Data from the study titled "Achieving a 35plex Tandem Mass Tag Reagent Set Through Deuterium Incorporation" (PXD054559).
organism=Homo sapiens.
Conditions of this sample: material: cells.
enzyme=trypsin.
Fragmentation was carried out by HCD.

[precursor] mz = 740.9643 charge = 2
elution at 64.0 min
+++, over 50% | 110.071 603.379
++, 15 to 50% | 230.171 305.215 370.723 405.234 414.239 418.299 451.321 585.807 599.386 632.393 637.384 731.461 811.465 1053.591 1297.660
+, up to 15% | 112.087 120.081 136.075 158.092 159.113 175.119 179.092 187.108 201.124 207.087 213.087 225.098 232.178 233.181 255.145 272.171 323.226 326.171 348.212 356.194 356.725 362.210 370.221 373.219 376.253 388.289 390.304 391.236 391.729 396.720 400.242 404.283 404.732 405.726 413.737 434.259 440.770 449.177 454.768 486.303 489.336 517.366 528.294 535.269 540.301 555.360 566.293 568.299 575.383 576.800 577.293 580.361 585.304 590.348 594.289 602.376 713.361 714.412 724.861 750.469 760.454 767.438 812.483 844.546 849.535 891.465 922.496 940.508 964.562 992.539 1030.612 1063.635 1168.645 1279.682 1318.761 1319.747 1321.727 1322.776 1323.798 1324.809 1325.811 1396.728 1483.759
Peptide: (+304.21)-IVDVIGEK(+304.21)
Probability: 99%
Formula: C55[13C]14H119N11[15N]4O19
Theoretical neutral mass: 1479.9158 Da
Precursor error: -1.2 ppm
Bonds covered: 7 of 7
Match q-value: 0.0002
Protein match: cAMP-dependent protein kinase type II-alpha regulatory subunit (PRKAR2A, P13861)
Organism: Homo sapiens
Neutral mass: 1479.914 Da
Order taken from the database: none
Peaks accounted for: 451.321 (y1); 580.361 (y2); 637.384 (y3); 750.469 (y4); 849.535 (y5); 964.562 (y6); 1063.635 (y7); 418.299 (b1); 517.366 (b2); 632.393 (b3); 731.461 (b4); 844.546 (b5); 1030.612 (b7); 390.304 (a1); 305.215 (tag ion)
Further peaks fit a co-eluting peptide: (+304.21)-ALNHSVEDIEPDLLTPR (3+), giving 175.119 (y1); 272.171 (y2); 373.219 (y3); 486.303 (y4); 489.336 (b2); 599.386 (y5); 603.379 (b3); 714.412 (y6); 811.465 (y7); 940.508 (y8); 1053.591 (y9); 1297.660 (y11); 1396.728 (y12); 1483.759 (y13)